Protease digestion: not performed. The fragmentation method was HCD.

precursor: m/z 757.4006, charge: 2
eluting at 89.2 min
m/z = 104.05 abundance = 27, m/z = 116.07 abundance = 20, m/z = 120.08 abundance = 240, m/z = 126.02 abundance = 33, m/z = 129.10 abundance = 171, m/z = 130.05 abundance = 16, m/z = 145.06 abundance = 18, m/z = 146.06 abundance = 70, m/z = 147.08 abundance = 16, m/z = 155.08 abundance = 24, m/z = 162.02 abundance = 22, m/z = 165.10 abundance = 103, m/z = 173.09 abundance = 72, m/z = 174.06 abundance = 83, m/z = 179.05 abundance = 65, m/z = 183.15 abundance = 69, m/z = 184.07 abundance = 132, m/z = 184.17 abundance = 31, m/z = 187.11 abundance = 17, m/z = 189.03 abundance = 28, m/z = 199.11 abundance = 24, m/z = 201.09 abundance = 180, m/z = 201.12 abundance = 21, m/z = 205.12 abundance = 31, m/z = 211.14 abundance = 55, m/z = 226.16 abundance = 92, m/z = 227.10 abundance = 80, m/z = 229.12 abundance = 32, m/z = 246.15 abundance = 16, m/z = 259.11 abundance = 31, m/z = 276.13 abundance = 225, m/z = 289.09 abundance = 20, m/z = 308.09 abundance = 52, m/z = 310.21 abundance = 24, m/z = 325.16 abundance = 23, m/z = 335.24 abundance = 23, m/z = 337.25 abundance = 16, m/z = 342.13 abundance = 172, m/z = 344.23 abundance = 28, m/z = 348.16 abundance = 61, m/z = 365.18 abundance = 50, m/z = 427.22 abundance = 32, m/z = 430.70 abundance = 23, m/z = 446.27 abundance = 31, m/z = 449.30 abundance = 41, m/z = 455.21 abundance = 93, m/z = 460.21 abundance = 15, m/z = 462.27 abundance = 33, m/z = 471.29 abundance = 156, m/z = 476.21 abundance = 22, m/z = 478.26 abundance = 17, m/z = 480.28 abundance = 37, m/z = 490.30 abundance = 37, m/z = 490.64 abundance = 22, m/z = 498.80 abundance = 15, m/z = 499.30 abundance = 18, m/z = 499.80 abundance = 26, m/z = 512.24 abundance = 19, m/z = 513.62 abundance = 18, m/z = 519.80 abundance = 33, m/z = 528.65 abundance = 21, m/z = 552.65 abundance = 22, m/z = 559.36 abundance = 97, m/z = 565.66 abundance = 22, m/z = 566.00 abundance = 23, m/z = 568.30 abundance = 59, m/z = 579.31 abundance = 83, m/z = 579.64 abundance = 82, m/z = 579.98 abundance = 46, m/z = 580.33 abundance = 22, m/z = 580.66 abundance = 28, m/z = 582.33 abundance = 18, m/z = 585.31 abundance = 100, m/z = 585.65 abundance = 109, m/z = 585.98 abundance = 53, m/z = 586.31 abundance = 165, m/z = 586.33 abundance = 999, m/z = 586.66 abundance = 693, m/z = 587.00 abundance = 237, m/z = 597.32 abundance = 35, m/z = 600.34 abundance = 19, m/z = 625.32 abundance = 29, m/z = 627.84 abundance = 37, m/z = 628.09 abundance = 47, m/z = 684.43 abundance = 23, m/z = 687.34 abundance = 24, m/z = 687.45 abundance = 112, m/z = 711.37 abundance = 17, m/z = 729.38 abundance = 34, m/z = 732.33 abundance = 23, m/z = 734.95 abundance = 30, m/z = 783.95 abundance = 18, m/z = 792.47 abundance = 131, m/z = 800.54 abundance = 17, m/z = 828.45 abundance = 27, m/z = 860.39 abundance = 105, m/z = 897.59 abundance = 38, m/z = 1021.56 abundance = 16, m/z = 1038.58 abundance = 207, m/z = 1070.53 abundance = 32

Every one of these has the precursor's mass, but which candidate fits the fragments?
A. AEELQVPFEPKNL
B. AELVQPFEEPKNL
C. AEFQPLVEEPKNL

Answer: C (AEFQPLVEEPKNL). Per candidate, the matched b and y ions number 4 for A, 5 for B and 10 for C.

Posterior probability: 0.99
Labelled peaks:
F immonium: 120.08
a2: 173.09
b2: 201.09
y2-NH3: 229.12
y2: 246.15
b3: 348.16
y8-H2O^2: 462.27
y4: 471.29
b4: 476.21
y9^2: 519.80
y5-H2O: 582.33
y5: 600.34
y6-H2O: 711.37
y6: 729.38
y7: 828.45
y9-NH3: 1021.56
y9: 1038.58